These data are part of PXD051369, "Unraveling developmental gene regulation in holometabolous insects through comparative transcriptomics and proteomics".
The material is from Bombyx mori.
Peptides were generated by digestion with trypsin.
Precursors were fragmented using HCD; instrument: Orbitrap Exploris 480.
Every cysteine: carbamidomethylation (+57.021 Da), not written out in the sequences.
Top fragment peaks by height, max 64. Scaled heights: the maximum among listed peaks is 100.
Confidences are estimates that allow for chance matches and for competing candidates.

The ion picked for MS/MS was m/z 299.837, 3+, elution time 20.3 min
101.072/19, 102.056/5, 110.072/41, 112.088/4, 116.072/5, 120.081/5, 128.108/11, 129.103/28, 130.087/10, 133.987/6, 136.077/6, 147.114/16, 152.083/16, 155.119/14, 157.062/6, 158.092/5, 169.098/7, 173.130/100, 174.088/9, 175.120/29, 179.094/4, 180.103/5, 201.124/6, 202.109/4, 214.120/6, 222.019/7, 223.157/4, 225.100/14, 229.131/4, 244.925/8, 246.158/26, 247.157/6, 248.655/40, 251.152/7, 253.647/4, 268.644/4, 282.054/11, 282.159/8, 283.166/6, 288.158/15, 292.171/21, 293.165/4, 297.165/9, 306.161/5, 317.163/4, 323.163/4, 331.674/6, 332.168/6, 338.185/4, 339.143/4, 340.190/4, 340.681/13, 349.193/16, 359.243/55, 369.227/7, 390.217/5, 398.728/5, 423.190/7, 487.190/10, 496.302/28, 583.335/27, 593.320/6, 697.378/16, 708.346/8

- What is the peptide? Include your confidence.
  TVNSHLAR
Confidence: 99%
Also possible: none in contention

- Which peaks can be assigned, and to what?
  110.07 [imm(H)] | 112.09 [imm(R-NH3)] | 158.09 [y1-NH3] | 173.13 [a2] | 175.12 [y1] | 201.12 [b2] | 214.12 [int VN] | 223.16 [int HL-CO] | 225.10 [int SH] | 229.13 [y2-NH3] | 246.16 [y2] | 248.66 [y4++] | 251.15 [int HL] | 283.17 [y5-H2O++] | 292.17 [y5++] | 338.19 [int SHL] | 339.14 [int NSH] | 340.19 [y6-H2O++] | 340.68 [y6-NH3++] | 349.19 [y6++] | 359.24 [y3] | 390.22 [y7-NH3++] | 398.73 [y7++] | 496.30 [y4] | 583.34 [y5] | 697.38 [y6]